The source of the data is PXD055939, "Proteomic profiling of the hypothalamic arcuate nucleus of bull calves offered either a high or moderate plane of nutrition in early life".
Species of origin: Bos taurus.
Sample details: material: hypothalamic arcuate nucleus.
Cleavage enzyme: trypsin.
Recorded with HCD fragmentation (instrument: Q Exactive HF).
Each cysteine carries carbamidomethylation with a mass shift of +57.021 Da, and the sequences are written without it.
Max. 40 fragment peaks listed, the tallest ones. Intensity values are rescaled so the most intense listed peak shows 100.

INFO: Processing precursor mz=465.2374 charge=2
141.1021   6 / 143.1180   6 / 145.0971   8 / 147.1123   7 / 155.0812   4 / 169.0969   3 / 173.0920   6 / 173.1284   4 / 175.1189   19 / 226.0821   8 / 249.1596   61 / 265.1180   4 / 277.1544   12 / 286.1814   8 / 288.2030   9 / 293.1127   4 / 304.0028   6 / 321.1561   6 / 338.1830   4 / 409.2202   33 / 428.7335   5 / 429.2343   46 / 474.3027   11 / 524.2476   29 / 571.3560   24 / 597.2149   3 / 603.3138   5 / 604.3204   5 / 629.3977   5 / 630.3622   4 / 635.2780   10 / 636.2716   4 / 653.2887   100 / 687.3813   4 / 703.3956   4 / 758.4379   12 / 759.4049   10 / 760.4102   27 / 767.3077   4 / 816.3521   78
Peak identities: y1 175.1189; y2 288.2030; y4 474.3027; y5 571.3560; y5²⁺ 286.1814; b2-H2O 226.0821
Sequence: ENDPSVLR
How sure: high, 90%
PTMs: none; Chemical formula: C38H64N12O15; Theoretical neutral mass: 928.4614 Da; Intensity explained: 13%; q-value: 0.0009; Observed mass: 928.460 Da; Stretches of unproven order: E1-D3, S5-V6